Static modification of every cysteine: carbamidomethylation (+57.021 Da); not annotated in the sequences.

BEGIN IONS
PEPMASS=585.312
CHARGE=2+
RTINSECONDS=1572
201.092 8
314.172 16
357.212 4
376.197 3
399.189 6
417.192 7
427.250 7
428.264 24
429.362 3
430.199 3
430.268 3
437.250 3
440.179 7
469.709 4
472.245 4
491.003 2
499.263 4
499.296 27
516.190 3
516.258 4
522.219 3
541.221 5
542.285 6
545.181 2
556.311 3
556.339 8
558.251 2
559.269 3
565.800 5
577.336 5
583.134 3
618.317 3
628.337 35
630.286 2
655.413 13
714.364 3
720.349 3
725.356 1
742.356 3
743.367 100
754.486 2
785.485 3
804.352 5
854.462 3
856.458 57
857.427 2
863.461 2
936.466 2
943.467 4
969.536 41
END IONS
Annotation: 428.264 -> y4, 499.296 -> y5, 628.337 -> y6, 743.367 -> y7, 856.458 -> y8, 969.536 -> y9, 314.172 -> b3, 427.250 -> b4, 542.285 -> b5, 742.356 -> b7, 725.356 -> y7-H2O, 714.364 -> a7
Match: AEIIDEAPVGR
Estimated probability: 0.99
Modified residues: none; Explained intensity: 68%; Neutral mass: 1168.609 Da

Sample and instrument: This one is from Brucella abortus. Cells lysed with DDM buffer and sonicated; avidin blocking; MpcA-StrepTag affinity purification on MagStrep XT beads; FASP tryptic digestion; LC-MS/MS on a timsTOF Pro. Recorded for this sample: material: cell lysate; extract: Strep-tag affinity pull-down of MpcA (MagStrep XT beads). Digestion of the proteins employed trypsin. The spectra were recorded on timsTOF Pro.